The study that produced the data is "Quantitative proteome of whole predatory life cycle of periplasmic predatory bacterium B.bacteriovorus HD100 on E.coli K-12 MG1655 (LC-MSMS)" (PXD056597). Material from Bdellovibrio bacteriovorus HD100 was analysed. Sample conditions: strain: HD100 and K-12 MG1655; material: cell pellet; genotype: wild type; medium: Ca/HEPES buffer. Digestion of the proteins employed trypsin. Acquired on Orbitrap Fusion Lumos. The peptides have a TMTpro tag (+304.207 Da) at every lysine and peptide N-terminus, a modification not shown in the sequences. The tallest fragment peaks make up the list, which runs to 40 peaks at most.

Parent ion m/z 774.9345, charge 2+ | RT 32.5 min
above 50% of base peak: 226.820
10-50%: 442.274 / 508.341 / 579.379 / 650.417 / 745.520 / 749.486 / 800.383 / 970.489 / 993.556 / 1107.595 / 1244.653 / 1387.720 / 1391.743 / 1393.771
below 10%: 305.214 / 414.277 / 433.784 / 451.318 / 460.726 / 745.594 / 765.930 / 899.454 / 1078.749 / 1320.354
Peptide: HNEDVAAGK
Assignment confidence: firm, 99%
Modified residues: only the fixed ones; Molecular formula: C54[13C]14H111N15[15N]4O21; Calculated mass: 1547.8553 Da; Intensity explained: 44%; Backbone bonds with an ion: 7 of 8; Species: Bdellovibrio bacteriovorus; Observed mass: 1547.854 Da; Stretches of unproven order: E3-D4
Assigned peaks:
| m/z | ion |
|---|---|
| 451.318 | y1 |
| 508.341 | y2 |
| 579.379 | y3 |
| 650.417 | y4 |
| 749.486 | y5 |
| 993.556 | y7 |
| 1107.595 | y8 |
| 442.274 | b1 |
| 800.383 | b4 |
| 899.454 | b5 |
| 970.489 | b6 |
| 414.277 | a1 |
| 765.930 | precursor-18^2 |
| 305.214 | tag ion |